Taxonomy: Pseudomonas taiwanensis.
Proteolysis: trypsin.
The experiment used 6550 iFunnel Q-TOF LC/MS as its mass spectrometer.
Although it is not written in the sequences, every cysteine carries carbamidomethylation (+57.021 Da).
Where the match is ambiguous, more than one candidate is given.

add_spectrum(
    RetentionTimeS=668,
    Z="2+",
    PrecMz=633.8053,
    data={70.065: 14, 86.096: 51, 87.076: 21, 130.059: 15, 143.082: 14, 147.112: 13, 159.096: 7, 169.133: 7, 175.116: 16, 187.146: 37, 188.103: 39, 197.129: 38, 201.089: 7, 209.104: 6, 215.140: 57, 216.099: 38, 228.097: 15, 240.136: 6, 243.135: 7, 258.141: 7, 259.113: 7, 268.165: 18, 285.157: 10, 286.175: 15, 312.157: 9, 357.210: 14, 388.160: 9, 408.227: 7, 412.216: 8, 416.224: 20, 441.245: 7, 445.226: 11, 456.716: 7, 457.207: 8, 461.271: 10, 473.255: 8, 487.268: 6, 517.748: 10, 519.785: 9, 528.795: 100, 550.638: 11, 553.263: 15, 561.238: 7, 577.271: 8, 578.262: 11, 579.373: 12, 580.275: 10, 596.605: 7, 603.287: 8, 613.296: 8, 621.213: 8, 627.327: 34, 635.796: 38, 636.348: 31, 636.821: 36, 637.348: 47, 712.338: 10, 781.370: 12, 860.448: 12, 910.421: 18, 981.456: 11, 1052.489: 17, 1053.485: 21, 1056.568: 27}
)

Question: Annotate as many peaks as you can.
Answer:
y1	147.112
y4	553.263
y6	781.370
y7	910.421
y8	981.456
y9	1052.489
y10++	577.271
b2	215.140
b3	286.175
b4	357.210
y2-H2O	258.141
y9-H2O++	517.748
b2-H2O	197.129
b3-H2O	268.165
a2	187.146
Imm-L/I	86.096
y9 iso1	1053.485

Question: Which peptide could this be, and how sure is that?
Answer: LTAAEVEYNEK
Confidence: 0.90

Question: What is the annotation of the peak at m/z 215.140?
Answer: Ion b2 is the peak at m/z 215.140: the first 2 residues (LT), charge 1+.

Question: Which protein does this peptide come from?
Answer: Class I SAM-dependent methyltransferase (HU747_17670, A0ABR6VAK0), residues 6 to 16.

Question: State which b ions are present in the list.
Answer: b2, b3 and b4.